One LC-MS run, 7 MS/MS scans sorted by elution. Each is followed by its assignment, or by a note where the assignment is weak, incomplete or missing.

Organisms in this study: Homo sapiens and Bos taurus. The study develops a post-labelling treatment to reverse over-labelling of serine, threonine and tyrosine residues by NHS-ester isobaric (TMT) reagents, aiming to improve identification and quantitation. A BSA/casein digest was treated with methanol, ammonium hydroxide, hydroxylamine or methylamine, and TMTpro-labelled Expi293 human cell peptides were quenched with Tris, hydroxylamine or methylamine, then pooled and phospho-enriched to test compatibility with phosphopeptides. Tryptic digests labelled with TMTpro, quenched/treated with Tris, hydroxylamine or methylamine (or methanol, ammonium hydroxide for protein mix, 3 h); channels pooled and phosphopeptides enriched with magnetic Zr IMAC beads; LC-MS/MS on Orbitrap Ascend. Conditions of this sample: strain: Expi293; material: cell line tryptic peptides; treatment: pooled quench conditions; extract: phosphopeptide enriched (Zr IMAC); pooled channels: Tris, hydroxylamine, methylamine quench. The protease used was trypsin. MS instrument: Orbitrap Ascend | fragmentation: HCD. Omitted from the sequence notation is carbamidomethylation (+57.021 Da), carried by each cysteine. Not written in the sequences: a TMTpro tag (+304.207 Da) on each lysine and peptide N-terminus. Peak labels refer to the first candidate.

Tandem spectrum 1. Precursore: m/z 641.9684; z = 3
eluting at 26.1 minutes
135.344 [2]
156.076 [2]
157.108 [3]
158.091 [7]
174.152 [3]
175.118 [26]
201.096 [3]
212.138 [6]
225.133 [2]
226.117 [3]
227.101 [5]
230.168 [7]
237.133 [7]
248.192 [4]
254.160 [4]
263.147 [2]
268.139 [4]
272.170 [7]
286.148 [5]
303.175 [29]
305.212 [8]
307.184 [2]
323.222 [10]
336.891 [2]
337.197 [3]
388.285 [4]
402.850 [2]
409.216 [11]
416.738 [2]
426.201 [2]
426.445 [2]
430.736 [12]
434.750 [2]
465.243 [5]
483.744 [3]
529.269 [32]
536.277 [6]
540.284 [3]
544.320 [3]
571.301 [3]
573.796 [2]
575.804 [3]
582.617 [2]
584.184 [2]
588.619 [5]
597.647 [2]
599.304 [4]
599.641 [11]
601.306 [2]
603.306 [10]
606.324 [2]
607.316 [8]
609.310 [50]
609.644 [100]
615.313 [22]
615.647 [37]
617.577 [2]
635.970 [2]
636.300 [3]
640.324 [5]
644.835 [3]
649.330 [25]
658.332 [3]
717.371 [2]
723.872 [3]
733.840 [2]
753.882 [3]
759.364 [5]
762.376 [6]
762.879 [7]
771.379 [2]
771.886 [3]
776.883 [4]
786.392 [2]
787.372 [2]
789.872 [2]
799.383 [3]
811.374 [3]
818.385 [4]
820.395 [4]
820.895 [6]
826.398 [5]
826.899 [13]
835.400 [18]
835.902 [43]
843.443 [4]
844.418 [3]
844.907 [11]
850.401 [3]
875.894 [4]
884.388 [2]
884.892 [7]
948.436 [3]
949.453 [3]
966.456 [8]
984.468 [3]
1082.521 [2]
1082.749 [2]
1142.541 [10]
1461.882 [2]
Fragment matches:
175.12: y1 +R
303.18: y2 +Q
529.27: y4 +PE
465.24: b1 +C
536.28: b2 +A
607.32: b3 +A
430.74: b5²⁺ +PR
571.30: b8²⁺ +PPS
811.37: b12²⁺
157.11: y1-H2O
158.09: y1-NH3
286.15: y2-NH3
966.46: y9-H3PO4
843.44: b5-NH3
649.33: b10-H3PO4²⁺
762.38: b12-H3PO4²⁺
826.40: b13-H3PO4²⁺
609.31: p-H3PO4³⁺
635.97: p-H2O³⁺
636.30: p-NH3³⁺
305.21: cleaved tag
609.64: p-H3PO4³⁺ isotope
762.88: b12-H3PO4²⁺ isotope
Call: CAAPRPPSSS[Phospho]PEQR
Probability correct: 80%
Also possible: CAAPRPPSS[Phospho]SPEQR (15%)
Localization is not certain.
Taxon: Homo sapiens
Measured neutral mass: 1922.883 Da

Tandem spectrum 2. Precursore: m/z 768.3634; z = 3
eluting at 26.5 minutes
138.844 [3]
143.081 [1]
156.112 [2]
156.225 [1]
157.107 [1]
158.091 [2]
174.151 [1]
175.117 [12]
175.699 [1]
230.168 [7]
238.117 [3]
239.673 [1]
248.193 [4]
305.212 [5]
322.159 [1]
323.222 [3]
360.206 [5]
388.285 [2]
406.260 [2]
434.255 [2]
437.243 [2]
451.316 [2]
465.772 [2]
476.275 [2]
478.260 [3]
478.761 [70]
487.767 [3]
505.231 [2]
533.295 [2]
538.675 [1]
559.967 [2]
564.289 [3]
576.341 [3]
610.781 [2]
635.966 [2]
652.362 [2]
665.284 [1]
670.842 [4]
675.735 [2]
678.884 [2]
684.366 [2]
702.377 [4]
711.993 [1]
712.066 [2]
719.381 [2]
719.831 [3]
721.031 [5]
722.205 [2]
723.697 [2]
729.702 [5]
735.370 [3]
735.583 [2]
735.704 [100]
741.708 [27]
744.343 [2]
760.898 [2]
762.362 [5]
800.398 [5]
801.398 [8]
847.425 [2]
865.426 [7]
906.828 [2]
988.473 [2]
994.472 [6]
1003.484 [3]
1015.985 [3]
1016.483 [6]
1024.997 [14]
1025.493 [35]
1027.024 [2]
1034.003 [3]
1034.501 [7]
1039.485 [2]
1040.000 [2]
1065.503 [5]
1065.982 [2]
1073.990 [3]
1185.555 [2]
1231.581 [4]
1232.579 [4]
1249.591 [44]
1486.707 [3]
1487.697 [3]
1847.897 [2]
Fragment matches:
175.12: y1 +R
865.43: y9
994.47: y10 +E
1065.50: y11 +A
1249.59: y13 +PS
476.28: b2 +GN
360.21: b4²⁺ +SR
437.24: b6²⁺ +PG
719.83: b11²⁺
157.11: y1-H2O
158.09: y1-NH3
847.43: y9-H2O
1231.58: y13-H2O
1486.71: y16-H3PO4
702.38: b4-NH3
478.76: b7-H3PO4²⁺
610.78: b9-H2O²⁺
670.84: b11-H3PO4²⁺
735.70: p-H3PO4³⁺
762.36: p-H2O³⁺
305.21: cleaved tag
1232.58: y13-H2O isotope
Call: GNSRPGT[Phospho]PSAEGGSTSSTLR
Probability correct: 85%
Also possible: none
Calculated mass: 2302.0875 Da
Precursor error: -8.3 ppm
Bonds covered: 8 of 19
Taxon: Homo sapiens
Measured neutral mass: 2302.068 Da
Stretches of unproven order: G1-N2, S3-R4, P5-G6, P8-S9, G12-L19

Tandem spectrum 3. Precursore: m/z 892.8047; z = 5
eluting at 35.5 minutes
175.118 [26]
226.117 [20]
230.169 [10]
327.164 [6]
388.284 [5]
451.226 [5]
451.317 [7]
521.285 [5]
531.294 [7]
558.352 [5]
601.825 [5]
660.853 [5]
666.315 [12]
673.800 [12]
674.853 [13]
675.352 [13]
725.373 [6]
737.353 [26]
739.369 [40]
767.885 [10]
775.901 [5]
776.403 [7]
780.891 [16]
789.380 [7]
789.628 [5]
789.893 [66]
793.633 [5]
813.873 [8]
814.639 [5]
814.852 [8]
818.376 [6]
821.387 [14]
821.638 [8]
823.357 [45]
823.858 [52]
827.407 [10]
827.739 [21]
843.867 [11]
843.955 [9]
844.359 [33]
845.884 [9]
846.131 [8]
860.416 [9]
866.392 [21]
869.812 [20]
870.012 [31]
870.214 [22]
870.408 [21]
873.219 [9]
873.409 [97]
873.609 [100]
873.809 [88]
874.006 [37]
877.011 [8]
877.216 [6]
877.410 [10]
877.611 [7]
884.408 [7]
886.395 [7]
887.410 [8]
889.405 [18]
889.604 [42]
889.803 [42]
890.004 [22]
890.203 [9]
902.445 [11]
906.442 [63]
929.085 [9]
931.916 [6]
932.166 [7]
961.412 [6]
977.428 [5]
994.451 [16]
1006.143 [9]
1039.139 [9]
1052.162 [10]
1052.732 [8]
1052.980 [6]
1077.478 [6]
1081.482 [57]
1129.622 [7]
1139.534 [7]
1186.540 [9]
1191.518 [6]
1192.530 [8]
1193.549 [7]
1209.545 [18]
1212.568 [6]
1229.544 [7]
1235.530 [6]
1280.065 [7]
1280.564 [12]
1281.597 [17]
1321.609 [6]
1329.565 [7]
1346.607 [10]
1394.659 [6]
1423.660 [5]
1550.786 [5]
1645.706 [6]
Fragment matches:
175.12: y1 +R
451.23: y3 +FE
226.12: y3²⁺
666.32: y5 +SQ
737.35: y6 +A
866.39: y7 +E
994.45: y8 +Q
1081.48: y9 +S
1209.55: y10 +Q
1346.61: y11 +H
673.80: y11²⁺
1645.71: y14 +PSD
823.36: y14²⁺
961.41: y26³⁺
521.29: b2 +TD
531.29: b7²⁺
674.85: b10²⁺ +ASE
739.37: b11²⁺ +E
789.89: b12²⁺ +T
902.45: b14²⁺ +PQ
827.41: b21³⁺
977.43: y8-NH3
1329.57: y11-NH3
814.85: y14-NH3²⁺
1229.54: y23-H3PO4²⁺
1280.07: y24-H3PO4²⁺
780.89: b12-H2O²⁺
889.41: p-NH3⁵⁺
327.16: int(TPQ)
675.35: b10²⁺ isotope
823.86: y14²⁺ isotope
827.74: b21³⁺ isotope
889.60: p-NH3⁵⁺ isotope
889.80: p-NH3⁵⁺ 2nd isotope
890.00: p-NH3⁵⁺ 3rd isotope
1280.56: y24-H3PO4²⁺ isotope
Call: TDRVGVEASEETPQTSSSSARPGT[Phospho]PSDHQSQEASQFER
Probability correct: 25%
Also possible: TDRVGVEASEETPQTSS[Phospho]SSARPGTPSDHQSQEASQFER (25%); TDRVGVEASEETPQTS[Phospho]SSSARPGTPSDHQSQEASQFER (20%); TDRVGVEASEETPQTSSS[Phospho]SARPGTPSDHQSQEASQFER (10%)
Localization is not certain.
Measured neutral mass: 4458.987 Da

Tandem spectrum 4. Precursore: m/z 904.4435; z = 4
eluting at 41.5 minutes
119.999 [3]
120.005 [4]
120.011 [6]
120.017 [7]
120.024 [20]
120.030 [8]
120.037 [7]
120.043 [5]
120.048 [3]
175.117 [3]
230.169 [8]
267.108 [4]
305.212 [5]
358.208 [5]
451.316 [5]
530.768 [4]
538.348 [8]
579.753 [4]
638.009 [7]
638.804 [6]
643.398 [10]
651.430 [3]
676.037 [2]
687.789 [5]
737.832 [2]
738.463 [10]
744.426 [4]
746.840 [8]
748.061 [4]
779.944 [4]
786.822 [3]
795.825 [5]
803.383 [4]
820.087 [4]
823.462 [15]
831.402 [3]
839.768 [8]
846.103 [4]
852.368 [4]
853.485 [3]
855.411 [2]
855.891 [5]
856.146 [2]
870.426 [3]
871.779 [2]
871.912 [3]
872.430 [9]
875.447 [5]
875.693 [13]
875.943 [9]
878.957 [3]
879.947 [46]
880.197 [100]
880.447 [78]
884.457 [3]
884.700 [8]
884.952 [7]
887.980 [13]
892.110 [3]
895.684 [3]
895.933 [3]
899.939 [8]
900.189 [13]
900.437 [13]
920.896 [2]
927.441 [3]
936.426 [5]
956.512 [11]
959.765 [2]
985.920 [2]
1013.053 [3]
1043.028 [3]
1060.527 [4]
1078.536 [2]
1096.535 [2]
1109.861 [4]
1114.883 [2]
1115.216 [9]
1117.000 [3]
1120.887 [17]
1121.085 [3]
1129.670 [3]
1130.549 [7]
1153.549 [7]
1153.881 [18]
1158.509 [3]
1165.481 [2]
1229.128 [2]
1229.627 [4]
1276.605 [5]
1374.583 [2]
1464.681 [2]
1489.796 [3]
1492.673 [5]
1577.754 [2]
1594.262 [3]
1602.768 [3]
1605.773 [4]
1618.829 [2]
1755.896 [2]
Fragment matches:
451.32: y1 +K
538.35: y2 +S
651.43: y3 +L
738.46: y4 +S
853.49: y5 +D
643.40: y6²⁺ +K
744.43: y8²⁺ +SD
779.94: y9²⁺ +A
823.46: y10²⁺ +S
887.98: y11²⁺ +E
956.51: y12²⁺ +H
638.01: y12³⁺
1013.05: y13²⁺ +I
1121.09: y15²⁺ +SE
1229.13: y17²⁺ +TD
1158.51: b7
579.75: b7²⁺
1374.58: b9 +TD
687.79: b9²⁺
795.83: b11²⁺ +SE
852.37: b12²⁺ +I
920.90: b13²⁺ +H
1165.48: b18²⁺
959.77: b20³⁺ +KD
358.21: b4-H3PO4²⁺
1060.53: b7-H3PO4
530.77: b7-H3PO4²⁺
1276.61: b9-H3PO4
638.80: b9-H3PO4²⁺
1492.67: b11-H3PO4
746.84: b11-H3PO4²⁺
786.82: b11-H2O²⁺
803.38: b12-H3PO4²⁺
871.91: b13-H3PO4²⁺
936.43: b14-H3PO4²⁺
879.95: p-H3PO4⁴⁺
899.94: p-H2O⁴⁺
900.19: p-NH3⁴⁺
305.21: cleaved tag
880.20: p-H3PO4⁴⁺ isotope
880.45: p-H3PO4⁴⁺ 2nd isotope
900.44: p-NH3⁴⁺ isotope
1229.63: y17²⁺ isotope
Call: QRGS[Phospho]ETDTDSEIHESASDKDSLSK
Probability correct: 98%
Also possible: none
Calculated mass: 3613.7566 Da
Precursor error: -3.2 ppm
Bonds covered: 14 of 23
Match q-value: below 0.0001
Measured neutral mass: 3613.745 Da
Stretches of unproven order: Q1-D7, T8-D9, S10-E11, S17-D18

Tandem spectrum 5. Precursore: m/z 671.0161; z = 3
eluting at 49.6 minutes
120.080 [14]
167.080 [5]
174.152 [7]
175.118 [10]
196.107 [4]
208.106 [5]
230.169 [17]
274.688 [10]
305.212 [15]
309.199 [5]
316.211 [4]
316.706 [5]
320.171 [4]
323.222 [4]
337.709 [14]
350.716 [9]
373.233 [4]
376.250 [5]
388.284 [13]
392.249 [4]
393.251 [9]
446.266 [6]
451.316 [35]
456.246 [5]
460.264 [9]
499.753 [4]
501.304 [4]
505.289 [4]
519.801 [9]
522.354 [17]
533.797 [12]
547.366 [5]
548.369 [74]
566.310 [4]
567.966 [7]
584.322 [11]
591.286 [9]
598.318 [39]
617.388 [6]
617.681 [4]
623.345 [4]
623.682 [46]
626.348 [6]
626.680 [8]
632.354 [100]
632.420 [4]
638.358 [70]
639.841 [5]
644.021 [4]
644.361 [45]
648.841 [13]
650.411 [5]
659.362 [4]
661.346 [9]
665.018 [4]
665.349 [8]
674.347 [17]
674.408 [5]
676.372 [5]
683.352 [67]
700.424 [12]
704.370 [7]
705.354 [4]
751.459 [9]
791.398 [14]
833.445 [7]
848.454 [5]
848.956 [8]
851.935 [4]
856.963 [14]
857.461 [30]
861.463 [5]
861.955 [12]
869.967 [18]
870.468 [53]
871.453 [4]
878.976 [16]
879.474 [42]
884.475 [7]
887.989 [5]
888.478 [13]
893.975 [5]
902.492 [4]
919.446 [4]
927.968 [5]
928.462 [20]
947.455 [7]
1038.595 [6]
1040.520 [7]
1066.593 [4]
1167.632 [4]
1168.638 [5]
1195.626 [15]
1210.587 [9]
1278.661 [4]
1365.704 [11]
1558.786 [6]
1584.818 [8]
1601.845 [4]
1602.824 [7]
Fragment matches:
451.32: y1 +K
548.37: y2 +P
274.69: y2²⁺
316.21: b3²⁺ +RGL
373.23: b4²⁺ +N
460.26: b6²⁺ +SS
1066.59: b7 +F
533.80: b7²⁺
1195.63: b8 +E
598.32: b8²⁺
648.84: b9²⁺ +T
617.39: y3-H3PO4
309.20: y3-H3PO4²⁺
501.30: b2-NH3
902.49: b6-NH3
1278.66: b9-H2O
639.84: b9-H2O²⁺
1365.70: b10-H3PO4
683.35: b10-H3PO4²⁺
1038.60: a7
1167.63: a8
638.36: p-H3PO4³⁺
665.02: p-H2O³⁺
120.08: immonium F
305.21: cleaved tag
665.35: p-H2O³⁺ isotope
1168.64: a8 isotope
Call: RGLNSSFETS[Phospho]PK
Probability correct: 99%
Also possible: none
Calculated mass: 2010.0433 Da
Precursor error: -8.3 ppm
Bonds covered: 8 of 11
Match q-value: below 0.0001
Taxon: Homo sapiens
Measured neutral mass: 2010.026 Da
Stretches of unproven order: R1-L3

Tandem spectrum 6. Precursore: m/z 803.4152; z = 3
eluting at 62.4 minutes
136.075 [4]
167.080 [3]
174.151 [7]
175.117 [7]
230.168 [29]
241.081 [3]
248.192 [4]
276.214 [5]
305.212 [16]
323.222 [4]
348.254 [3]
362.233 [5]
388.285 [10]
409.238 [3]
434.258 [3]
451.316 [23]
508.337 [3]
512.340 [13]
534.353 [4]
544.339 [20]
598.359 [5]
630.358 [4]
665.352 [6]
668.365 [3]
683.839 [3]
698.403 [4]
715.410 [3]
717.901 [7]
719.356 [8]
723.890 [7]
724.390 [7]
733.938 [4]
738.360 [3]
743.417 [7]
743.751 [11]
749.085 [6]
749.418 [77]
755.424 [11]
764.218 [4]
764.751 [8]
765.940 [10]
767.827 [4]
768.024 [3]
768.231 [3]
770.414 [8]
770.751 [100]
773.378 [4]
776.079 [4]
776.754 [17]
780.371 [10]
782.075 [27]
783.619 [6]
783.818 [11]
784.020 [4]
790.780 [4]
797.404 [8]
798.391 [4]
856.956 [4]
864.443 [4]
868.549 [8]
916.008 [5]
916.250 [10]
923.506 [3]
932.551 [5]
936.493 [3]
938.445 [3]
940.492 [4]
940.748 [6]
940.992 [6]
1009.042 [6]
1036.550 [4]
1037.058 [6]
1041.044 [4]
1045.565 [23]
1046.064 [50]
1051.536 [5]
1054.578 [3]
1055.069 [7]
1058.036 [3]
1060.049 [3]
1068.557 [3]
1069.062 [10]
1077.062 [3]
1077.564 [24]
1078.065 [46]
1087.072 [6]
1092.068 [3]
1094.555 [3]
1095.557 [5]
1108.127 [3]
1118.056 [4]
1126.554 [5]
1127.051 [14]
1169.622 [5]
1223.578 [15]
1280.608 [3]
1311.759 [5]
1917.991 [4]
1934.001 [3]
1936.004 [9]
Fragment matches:
451.32: y1 +K
598.36: y2 +M[Oxidation]
544.34: y4²⁺ +GK
630.36: y6²⁺ +GD
715.41: y8²⁺ +GL
765.94: y9²⁺ +T
362.23: b1 +G
534.35: y2-CH4SO
512.34: y4-CH4SO²⁺
733.94: y9-CH4SO²⁺
665.35: b4-H3PO4
780.37: b5-H3PO4
938.45: b7-H3PO4
1051.54: b8-H3PO4
1223.58: b10-H3PO4
1280.61: b11-H3PO4
856.96: b12-H3PO4²⁺
770.75: p-H3PO4³⁺
782.08: p-CH4SO³⁺
797.40: p-H2O³⁺
305.21: cleaved tag
Call: GSFS[Phospho]DTGLGDGKM[Oxidation]K
Probability correct: 50%
Also possible: GS[Phospho]FSDTGLGDGKM[Oxidation]K (35%); GSFSDT[Phospho]GLGDGKM[Oxidation]K (10%)
Localization is not certain.
Taxon: Homo sapiens
Measured neutral mass: 2407.224 Da

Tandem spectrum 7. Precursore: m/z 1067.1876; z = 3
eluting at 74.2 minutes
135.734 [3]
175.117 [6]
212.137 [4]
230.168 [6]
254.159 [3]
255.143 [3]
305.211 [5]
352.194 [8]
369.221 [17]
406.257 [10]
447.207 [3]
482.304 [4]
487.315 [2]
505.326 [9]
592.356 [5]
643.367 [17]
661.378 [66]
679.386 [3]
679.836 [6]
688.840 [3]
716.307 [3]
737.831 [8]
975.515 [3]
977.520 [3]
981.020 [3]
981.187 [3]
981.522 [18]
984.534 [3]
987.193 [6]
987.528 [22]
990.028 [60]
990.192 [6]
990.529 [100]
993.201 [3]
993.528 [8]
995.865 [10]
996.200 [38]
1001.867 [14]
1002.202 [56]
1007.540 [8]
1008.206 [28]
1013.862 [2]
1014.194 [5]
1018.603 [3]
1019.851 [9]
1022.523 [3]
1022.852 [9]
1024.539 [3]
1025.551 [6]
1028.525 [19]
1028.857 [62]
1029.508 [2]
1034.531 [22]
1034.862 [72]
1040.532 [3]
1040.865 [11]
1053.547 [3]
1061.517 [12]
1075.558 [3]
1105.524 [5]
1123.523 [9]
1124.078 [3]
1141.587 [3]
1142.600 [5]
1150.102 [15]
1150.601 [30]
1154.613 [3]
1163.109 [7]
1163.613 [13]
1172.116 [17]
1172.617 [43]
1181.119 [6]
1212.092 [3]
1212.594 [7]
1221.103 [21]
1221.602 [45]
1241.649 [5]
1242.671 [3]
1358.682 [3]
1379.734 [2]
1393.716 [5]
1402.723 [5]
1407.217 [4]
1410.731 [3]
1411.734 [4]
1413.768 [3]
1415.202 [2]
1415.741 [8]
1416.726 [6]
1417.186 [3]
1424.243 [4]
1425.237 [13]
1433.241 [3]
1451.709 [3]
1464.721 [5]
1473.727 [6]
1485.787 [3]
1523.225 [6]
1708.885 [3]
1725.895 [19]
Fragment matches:
175.12: y1 +R
369.22: y3 +PP
482.30: y4 +I
984.53: y9
1142.60: y11 +SA
1413.77: y14 +ATV
1725.90: y18
990.03: y20²⁺ +PR
1221.10: y24²⁺
406.26: b1 +T
505.33: b2 +V
592.36: b3 +S
737.83: b10²⁺
254.16: y2-H2O
255.14: y2-NH3
352.19: y3-NH3
1708.89: y18-NH3
981.02: y20-H2O²⁺
981.52: y20-NH3²⁺
1024.54: y21-H3PO4²⁺
1172.12: y24-H3PO4²⁺
1212.09: y24-H2O²⁺
1212.59: y24-NH3²⁺
487.32: b2-H2O
661.38: b4-H3PO4
1123.52: b8-H3PO4
688.84: b10-H3PO4²⁺
1473.73: b11-H3PO4
1034.53: p-H3PO4³⁺
1061.52: p-NH3³⁺
716.31: int(PPTS[Phospho]PR)
305.21: cleaved tag
990.53: y20²⁺ isotope
1034.86: p-H3PO4³⁺ isotope
1172.62: y24-H3PO4²⁺ isotope
1221.60: y24²⁺ isotope
Call: TVSS[Phospho]PPTS[Phospho]PRPGSAATVSASTSNIIPPR
Probability correct: 98%
Also possible: none
Calculated mass: 3198.5648 Da
Precursor error: -7.4 ppm
Bonds covered: 12 of 27
Taxon: Homo sapiens
Measured neutral mass: 3198.541 Da
Stretches of unproven order: P5-S8, P9-R10, P11-A14, A15-V17, S18-A19, S20-I24